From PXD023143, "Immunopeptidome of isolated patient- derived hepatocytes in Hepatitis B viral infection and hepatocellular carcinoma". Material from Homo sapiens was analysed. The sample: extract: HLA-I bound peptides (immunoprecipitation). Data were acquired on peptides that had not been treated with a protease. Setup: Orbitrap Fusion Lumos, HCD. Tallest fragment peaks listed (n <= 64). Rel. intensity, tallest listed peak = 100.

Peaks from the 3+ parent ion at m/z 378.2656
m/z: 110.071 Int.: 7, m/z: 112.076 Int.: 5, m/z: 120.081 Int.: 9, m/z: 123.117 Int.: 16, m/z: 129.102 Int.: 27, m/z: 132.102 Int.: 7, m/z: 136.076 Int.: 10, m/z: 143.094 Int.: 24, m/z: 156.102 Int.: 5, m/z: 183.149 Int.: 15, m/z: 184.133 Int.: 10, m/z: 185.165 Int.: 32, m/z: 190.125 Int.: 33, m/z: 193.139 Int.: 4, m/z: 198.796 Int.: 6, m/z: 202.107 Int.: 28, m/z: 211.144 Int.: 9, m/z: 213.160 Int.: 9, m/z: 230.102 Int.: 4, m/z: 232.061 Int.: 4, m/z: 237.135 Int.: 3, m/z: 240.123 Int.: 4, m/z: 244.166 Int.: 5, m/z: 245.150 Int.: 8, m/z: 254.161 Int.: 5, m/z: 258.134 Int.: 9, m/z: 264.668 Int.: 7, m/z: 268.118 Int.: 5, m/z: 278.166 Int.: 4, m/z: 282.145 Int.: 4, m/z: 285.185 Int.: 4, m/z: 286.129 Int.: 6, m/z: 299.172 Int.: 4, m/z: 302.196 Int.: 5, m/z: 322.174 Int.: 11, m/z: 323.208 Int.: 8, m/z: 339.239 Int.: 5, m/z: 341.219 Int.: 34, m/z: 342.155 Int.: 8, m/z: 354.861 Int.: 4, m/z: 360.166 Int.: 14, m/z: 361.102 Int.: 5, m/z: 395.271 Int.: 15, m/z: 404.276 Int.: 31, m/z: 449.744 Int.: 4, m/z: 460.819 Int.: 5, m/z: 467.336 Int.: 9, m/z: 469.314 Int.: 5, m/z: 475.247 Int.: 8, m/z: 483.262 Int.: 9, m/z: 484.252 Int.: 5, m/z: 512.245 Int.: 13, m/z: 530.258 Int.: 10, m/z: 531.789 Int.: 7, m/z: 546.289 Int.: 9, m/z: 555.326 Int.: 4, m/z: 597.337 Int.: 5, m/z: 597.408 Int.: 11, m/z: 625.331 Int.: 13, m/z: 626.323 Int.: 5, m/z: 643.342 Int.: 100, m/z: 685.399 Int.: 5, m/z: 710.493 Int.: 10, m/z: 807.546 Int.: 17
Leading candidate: IVLPLKKPPK, secure
Mods: none
Theoretical neutral mass: 1131.7744 Da
Cleavages seen: 7 of 9
Protein match: Protein transport protein Sec31A (SEC31A, O94979)
Location: 379-388
Taxon: Homo sapiens
Precursor neutral mass: 1131.775 Da
Residues the ladder does not order: I1-V2, P9-K10
Annotated peaks: 129.102 (y1-H2O) | 185.165 (a2) | 213.160 (b2) | 244.166 (y2) | 323.208 (y3-H2O) | 339.239 (internal-PLK) | 341.219 (y3) | 404.276 (y7^2) | 460.819 (y8^2) | 467.336 (internal-PLKK) | 469.314 (y4) | 597.408 (y5) | 710.493 (y6) | 807.546 (y7)